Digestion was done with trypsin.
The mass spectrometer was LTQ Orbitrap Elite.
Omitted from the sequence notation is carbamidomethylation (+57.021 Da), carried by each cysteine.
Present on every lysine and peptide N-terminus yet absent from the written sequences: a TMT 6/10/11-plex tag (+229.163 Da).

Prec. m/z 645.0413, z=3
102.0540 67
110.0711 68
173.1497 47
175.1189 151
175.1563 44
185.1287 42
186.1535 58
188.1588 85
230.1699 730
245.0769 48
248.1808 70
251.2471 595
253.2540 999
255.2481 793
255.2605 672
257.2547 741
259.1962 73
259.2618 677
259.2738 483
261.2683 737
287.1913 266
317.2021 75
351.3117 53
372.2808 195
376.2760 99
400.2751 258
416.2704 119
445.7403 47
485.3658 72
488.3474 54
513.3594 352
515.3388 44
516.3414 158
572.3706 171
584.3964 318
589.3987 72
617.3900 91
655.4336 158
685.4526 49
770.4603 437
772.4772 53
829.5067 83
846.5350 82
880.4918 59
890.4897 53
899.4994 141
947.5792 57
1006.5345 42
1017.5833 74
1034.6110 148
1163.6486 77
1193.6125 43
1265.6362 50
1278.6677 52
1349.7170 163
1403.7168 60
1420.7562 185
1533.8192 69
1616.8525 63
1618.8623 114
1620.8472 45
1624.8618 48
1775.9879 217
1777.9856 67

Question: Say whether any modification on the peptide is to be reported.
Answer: None to report.

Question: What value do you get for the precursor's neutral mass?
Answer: With 1.00728 as the proton mass, (m/z − 1.00728) × 3 = 1932.102 Da.

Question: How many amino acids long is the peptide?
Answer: It contains 15 residues.

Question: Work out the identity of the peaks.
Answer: y(1) +R 175.1189, y(3) +GK 589.3987, y(6) +GSI 846.5350, y(7) +T 947.5792, y(8) +S 1034.6110, y(9) +E 1163.6486, y(11) +AD 1349.7170, y(12) +A 1420.7562, b(1) +G 287.1913, b(2) +I 400.2751, b(3) +L 513.3594, b(4) +A 584.3964, b(5) +A 655.4336, b(6) +D 770.4603, b(7) +E 899.4994, y(3)-NH3 572.3706, y(4)-NH3 685.4526, y(6)-NH3 829.5067, y(8)-NH3 1017.5833, a(1) 259.1962, a(2) 372.2808, a(3) 485.3658, immonium E 102.0540, intact tag 230.1699

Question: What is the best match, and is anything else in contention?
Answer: GILAADESTGSIGKR
Posterior probability: 99%